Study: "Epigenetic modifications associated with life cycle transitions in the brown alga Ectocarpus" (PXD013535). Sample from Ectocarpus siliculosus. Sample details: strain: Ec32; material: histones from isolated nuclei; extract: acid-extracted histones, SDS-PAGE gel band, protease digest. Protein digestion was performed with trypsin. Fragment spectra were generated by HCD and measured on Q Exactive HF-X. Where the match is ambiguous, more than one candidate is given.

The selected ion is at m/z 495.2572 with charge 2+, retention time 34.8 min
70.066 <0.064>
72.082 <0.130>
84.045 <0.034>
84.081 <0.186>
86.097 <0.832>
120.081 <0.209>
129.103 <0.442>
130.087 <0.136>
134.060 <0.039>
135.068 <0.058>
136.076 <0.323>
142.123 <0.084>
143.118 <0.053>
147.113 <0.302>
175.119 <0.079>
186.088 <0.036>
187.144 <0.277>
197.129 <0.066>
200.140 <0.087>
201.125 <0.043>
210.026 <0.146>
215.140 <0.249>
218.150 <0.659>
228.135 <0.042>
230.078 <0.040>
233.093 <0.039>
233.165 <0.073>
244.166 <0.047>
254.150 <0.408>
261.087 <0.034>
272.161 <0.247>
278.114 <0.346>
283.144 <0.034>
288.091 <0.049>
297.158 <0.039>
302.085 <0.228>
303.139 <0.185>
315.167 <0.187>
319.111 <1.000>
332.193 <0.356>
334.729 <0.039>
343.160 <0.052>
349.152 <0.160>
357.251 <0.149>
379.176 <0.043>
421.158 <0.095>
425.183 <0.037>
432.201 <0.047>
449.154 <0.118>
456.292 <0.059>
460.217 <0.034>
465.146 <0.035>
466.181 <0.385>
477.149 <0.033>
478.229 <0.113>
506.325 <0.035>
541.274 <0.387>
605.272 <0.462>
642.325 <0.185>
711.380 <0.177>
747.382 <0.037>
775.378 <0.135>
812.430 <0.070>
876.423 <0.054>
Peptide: ITGLPEGM(+15.99)R
Estimated confidence: 99%
Elemental formula: C41H72N12O14S
Calculated monoisotopic mass: 988.5012 Da
Share of listed intensity explained: 35%
Source protein: Similar to arginine/serine-rich splicing factor 7 (Esi_0638_0002, D7G5E4)
Residues: 129-137
Order taken from the database: P5-E6, G7-M8
Peaks accounted for:
70.066,Imm-P
84.045,Imm-E-H2O
86.097,Imm-L/I
175.119,y1
187.144,a2
197.129,b2-H2O
215.140,b2
244.166,a3
254.150,b3-H2O
272.161,b3
303.139,y5 2+
379.176,y3
541.274,y5-CH4SO
605.272,y5
711.380,y7-CH4SO
775.378,y7
812.430,y8-CH4SO
876.423,y8